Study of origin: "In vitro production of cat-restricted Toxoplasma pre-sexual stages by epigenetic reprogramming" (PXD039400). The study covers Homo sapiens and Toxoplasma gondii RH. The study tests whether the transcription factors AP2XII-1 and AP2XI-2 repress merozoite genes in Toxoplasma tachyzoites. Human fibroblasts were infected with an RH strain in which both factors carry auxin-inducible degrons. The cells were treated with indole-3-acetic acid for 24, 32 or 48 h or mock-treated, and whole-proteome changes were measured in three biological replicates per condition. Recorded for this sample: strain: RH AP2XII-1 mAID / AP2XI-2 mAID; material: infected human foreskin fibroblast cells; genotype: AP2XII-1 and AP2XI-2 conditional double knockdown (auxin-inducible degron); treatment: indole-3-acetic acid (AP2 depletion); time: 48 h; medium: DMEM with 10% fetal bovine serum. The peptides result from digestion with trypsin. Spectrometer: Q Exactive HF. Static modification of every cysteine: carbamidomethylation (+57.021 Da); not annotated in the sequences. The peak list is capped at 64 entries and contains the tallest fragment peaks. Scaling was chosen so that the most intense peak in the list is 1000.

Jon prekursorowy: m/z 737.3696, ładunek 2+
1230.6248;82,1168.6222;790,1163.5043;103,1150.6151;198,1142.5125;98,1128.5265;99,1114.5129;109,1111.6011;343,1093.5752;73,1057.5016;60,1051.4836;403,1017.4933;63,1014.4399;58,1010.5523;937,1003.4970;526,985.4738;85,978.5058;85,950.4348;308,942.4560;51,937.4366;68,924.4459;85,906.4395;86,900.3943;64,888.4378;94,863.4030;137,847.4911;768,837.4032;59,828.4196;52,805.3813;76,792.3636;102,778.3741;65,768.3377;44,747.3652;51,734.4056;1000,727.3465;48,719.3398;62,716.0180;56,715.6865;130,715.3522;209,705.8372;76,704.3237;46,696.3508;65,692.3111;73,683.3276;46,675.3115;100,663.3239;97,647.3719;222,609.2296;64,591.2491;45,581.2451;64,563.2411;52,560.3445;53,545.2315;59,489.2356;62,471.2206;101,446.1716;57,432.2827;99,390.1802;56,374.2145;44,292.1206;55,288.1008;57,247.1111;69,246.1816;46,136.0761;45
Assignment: ASM[Oxidation]GTYISSQSVVK
Conf.: very high
PTMs: oxidation on M3; Formula: C62H104N16O23S; Share of listed intensity explained: 49%; Bonds covered: 9 of 13; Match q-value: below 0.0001; Organism: Toxoplasma gondii
Fragment assignments:
1230.6248;82 = ?,1168.6222;790 = y11,1163.5043;103 = ?,1150.6151;198 = y11-H2O,1142.5125;98 = ?,1128.5265;99 = ?,1114.5129;109 = ?,1111.6011;343 = y10,1093.5752;73 = ?,1057.5016;60 = ?,1051.4836;403 = ?,1017.4933;63 = ?,1014.4399;58 = ?,1010.5523;937 = y9,1003.4970;526 = ?,985.4738;85 = ?,978.5058;85 = ?,950.4348;308 = ?,942.4560;51 = ?,937.4366;68 = ?,924.4459;85 = ?,906.4395;86 = ?,900.3943;64 = ?,888.4378;94 = ?,863.4030;137 = ?,847.4911;768 = y8,837.4032;59 = ?,828.4196;52 = ?,805.3813;76 = ?,792.3636;102 = ?,778.3741;65 = ?,768.3377;44 = ?,747.3652;51 = ?,734.4056;1000 = y7,727.3465;48 = ?,719.3398;62 = ?,716.0180;56 = ?,715.6865;130 = ?,715.3522;209 = ?,705.8372;76 = ?,704.3237;46 = ?,696.3508;65 = ?,692.3111;73 = ?,683.3276;46 = ?,675.3115;100 = ?,663.3239;97 = ?,647.3719;222 = y6,609.2296;64 = b6-H2O,591.2491;45 = ?,581.2451;64 = ?,563.2411;52 = ?,560.3445;53 = y5,545.2315;59 = ?,489.2356;62 = ?,471.2206;101 = ?,446.1716;57 = b5-H2O,432.2827;99 = y4,390.1802;56 = ?,374.2145;44 = ?,292.1206;55 = ?,288.1008;57 = b3-H2O,247.1111;69 = ?,246.1816;46 = y2,136.0761;45 = imm(Y)